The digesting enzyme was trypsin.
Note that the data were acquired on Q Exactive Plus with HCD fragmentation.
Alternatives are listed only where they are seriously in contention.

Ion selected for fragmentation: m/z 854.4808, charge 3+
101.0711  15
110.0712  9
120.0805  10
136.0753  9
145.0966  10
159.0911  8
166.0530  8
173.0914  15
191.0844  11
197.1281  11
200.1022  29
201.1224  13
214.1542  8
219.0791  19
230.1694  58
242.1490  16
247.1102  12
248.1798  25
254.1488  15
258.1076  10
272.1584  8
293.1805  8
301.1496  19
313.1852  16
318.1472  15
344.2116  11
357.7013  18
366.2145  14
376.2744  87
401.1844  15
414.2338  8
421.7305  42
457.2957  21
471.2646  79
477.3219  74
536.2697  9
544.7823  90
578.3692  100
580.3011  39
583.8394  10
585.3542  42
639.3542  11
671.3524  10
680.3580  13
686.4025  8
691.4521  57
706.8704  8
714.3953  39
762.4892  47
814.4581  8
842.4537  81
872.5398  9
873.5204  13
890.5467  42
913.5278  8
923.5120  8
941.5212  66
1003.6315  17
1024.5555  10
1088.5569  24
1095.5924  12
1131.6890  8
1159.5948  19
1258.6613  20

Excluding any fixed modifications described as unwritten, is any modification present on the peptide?
Yes. To be listed: a TMT 6/10/11-plex tag on the N-terminus, oxidation on M7 and a TMT 6/10/11-plex tag on K19.

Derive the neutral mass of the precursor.
(m/z − 1.00728) × 3 = 2560.421 Da.

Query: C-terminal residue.
That is lysine (K).

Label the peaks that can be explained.
376.2744 (y1), 477.3219 (y2), 578.3692 (y3), 691.4521 (y4), 762.4892 (y5), 890.5467 (y6), 1003.6315 (y7), 1131.6890 (y8), 344.2116 (b1), 457.2957 (b2), 585.3542 (b3), 714.3953 (b4), 842.4537 (b5), 941.5212 (b6), 1088.5569 (b7), 1159.5948 (b8), 1258.6613 (b9), 872.5398 (y6-H2O), 873.5204 (y6-NH3), 923.5120 (b6-H2O), 1024.5555 (b7-CH4SO), 1095.5924 (b8-CH4SO), 686.4025 (a4), 814.4581 (a5), 913.5278 (a6), 145.0966 (int. TA-CO), 173.0914 (int. TA), 191.0844 (int. M[Oxidation]A-CO), 200.1022 (int. AQ), 201.1224 (int. VT), 214.1542 (int. LQ-CO), 219.0791 (int. M[Oxidation]A), 242.1490 (int. LQ), 247.1102 (int. VM[Oxidation]), 254.1488 (int. AVT-H2O), 258.1076 (int. QE), 272.1584 (int. AVT), 301.1496 (int. TAQ), 313.1852 (int. AQI), 318.1472 (int. VM[Oxidation]A), 414.2338 (int. TAQI), 101.0711 (immonium Q), 230.1694 (whole tag)

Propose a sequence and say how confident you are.
[TMT6plex]-NLQEQVM[Oxidation]AVTAQIQALTTK[TMT6plex] 99%